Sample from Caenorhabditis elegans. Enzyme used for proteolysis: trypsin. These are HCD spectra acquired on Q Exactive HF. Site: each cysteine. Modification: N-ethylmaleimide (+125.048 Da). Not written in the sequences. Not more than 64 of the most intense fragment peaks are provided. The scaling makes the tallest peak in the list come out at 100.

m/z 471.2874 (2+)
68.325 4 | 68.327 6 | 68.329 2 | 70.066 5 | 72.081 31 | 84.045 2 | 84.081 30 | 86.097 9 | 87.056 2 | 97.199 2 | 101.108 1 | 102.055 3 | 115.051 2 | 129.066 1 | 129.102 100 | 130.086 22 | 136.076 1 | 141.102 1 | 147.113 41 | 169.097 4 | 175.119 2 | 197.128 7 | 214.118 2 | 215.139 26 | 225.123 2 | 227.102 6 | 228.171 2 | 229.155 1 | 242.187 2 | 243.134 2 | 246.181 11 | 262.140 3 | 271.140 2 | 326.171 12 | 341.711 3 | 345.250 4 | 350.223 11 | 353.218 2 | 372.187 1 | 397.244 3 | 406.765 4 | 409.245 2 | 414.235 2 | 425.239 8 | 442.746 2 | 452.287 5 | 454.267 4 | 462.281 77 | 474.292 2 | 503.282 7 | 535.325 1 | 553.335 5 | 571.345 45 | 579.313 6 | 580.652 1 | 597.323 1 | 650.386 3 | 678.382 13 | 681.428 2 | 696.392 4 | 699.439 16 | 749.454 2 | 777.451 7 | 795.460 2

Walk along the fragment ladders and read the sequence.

With a charge of 2+, the precursor at m/z 471.2874 amounts to 940.560 Da as a neutral molecule.

y ladder, read from the C-terminal end, beginning with water plus a proton (19.018):
y1 147.113: +128.095 = K
y2 246.181: +99.068 = V
y3 345.250: +99.069 = V
y4 474.292: +129.042 = E
y5 571.345: +97.053 = P
y6 699.439: +128.094 = K
Final y -> MH+: 242.13 = a gap (could be E + L/I, or K + N, in either order)

Starting from a proton (1.007), the b series reads from the N-terminus:
b2 243.134: +242.127 = a gap (could be E + L/I, or K + N, in either order)
b(n) 597.323: +354.189 = unidentified residues
b(n) 696.392: +99.069 = V
b(n) 795.460: +99.068 = V
From the last b ion up to MH+ less water: 128.10 = K

Sequence with mass gaps: [242.127 Da]KPEVVK.

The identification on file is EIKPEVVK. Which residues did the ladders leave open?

242.127 = EI (calculated 242.127)
The peptide's calculated mass is 940.559 Da.

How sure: 99%
Matched peaks:
* 70.066 = imm(P)
* 72.081 = imm(V)
* 84.045 = imm(E-H2O)
* 84.081 = imm(K-NH3)
* 86.097 = imm(L/I)
* 101.108 = imm(K)
* 102.055 = a1
* 129.102 = y1-H2O
* 130.086 = y1-NH3
* 147.113 = y1
* 215.139 = a2
* 225.123 = b2-H2O
* 227.102 = int PE
* 228.171 = y2-H2O
* 229.155 = y2-NH3
* 242.187 = int IK
* 243.134 = b2
* 246.181 = y2
* 326.171 = int PEV
* 341.711 = y6-NH3++
* 345.250 = y3
* 350.223 = y6++
* 353.218 = b3-H2O
* 406.765 = y7++
* 425.239 = int PEVV
* 454.267 = int KPEV
* 462.281 = prec-H2O++
* 474.292 = y4
* 553.335 = y5-H2O
* 571.345 = y5
* 579.313 = b5-H2O
* 597.323 = b5
* 678.382 = b6-H2O
* 681.428 = y6-H2O
* 696.392 = b6
* 699.439 = y6
* 777.451 = b7-H2O
* 795.460 = b7